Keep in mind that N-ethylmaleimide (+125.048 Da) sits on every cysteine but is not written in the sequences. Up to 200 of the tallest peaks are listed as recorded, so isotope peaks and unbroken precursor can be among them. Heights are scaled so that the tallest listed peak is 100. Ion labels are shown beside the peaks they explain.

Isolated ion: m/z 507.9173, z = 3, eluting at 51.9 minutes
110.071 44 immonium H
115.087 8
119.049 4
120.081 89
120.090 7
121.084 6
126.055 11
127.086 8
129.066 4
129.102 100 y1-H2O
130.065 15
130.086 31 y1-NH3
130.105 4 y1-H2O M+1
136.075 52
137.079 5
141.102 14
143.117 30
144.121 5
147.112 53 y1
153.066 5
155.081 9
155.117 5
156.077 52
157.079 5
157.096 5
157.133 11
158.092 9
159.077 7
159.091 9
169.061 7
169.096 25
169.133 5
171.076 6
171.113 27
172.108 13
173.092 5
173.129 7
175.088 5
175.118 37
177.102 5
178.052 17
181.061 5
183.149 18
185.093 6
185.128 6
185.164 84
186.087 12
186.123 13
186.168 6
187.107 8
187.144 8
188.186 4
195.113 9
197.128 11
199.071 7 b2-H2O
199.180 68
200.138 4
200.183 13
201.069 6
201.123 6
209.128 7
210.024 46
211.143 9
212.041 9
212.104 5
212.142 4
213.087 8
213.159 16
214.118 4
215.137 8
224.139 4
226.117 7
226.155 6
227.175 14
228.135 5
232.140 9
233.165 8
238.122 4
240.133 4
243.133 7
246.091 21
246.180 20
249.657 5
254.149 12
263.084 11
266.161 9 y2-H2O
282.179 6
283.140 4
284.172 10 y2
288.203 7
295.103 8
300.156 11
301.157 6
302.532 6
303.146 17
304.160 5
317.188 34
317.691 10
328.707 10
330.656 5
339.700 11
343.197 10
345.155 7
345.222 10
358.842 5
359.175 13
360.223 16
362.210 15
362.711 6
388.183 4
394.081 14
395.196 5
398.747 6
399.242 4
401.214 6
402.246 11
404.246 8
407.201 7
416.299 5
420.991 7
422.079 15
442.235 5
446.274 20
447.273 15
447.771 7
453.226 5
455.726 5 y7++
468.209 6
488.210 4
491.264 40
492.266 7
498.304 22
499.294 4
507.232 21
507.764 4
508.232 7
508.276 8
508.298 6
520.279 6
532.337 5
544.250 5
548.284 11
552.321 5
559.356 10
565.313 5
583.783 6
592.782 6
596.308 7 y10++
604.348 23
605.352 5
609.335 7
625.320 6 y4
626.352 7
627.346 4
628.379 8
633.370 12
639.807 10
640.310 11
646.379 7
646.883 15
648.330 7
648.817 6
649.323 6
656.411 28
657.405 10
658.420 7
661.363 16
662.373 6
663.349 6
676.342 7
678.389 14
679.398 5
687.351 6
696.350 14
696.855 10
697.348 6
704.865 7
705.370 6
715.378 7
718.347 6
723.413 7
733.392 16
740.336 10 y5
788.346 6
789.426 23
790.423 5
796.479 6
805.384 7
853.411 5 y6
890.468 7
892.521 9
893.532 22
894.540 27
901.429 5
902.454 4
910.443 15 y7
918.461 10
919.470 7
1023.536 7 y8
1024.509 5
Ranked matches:
- ESNPALGIDCLHK (confidence 90%)
Modified residues: only the fixed ones
Molecular formula: C65H104N18O22S
Calculated mass: 1520.7293 Da
Precursor error: +0.5 ppm
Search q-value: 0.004
Residues whose order the peaks leave open: E1-N3, P4-A5, C10-L11
Probably co-isolated: LLRDYQELMNVK/3 at m/z 507.94, with b2 227.18, y2 246.18, y3 360.22, y4 491.26, b4 498.30, y5 604.35, b5 661.36, y6 733.39, b6 789.43, b7 918.46, y8 1024.51

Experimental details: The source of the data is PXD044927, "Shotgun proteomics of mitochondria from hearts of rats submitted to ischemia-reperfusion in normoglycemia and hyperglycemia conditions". The sample material stems from Rattus norvegicus. Study of how hyperglycemia affects heart sensitivity to ischemia-reperfusion. Isolated rat hearts were perfused ex vivo with normoglycemic or hyperglycemic Krebs-Henseleit buffer and submitted to ischemia-reperfusion, and cardiac mitochondria were analysed by label-free shotgun proteomics. The sample: material: cardiac mitochondria; treatment: ex vivo ischemia-reperfusion; medium: hyperglycemic Krebs-Henseleit buffer. The protease here was trypsin. Instrument: Q Exactive HF.